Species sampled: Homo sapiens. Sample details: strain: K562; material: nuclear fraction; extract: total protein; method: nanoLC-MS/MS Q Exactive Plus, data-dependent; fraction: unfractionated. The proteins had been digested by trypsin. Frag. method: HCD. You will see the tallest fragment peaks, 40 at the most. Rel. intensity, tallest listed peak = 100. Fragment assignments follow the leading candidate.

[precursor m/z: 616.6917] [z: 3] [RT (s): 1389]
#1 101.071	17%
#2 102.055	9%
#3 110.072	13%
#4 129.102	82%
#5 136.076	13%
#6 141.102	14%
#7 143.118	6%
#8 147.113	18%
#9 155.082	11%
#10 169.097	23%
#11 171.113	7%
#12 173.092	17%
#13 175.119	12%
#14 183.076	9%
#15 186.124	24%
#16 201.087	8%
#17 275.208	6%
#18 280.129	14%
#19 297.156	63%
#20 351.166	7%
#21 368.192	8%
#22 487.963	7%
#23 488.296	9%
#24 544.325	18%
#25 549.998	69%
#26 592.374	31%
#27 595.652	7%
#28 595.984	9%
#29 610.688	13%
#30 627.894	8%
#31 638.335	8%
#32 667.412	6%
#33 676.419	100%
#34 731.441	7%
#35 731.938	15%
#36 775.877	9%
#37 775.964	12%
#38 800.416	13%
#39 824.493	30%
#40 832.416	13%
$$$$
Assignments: y1 +K at 147.113; y2 +K at 275.208; y10++ at 592.374; y11++ +A at 627.894; y12++ +P at 676.419; y14++ +AQ at 775.964; y15++ +P at 824.493; y15+++ at 549.998; b2 +EA at 201.087; y1-H2O at 129.102; y12-H2O++ at 667.412; y13-H2O++ at 731.441; y13-NH3++ at 731.938; b2-H2O at 183.076; b3-H2O at 280.129; b4-H2O at 351.166; a1 at 102.055; a2 at 173.092; prec-H2O+++ at 610.688; int(AP-CO) at 141.102; int(AP) at 169.097; int(PAQ) at 297.156; int(APAQ) at 368.192; immonium Q at 101.071
Putative peptide: EAPAQPAPEKVKVEVKK
Est. probability: 90%
Competing matches: none
Modified residues: none; Chemical formula: C83H142N22O25; Error: +0.9 ppm; Bond coverage: 7 of 16; Source protein: Splicing factor 3A subunit 2 (SF3A2, Q15428); Measured neutral mass: 1847.053 Da; Order not fixed by the main ion series: E1-A2, A4-Q5, P8-V15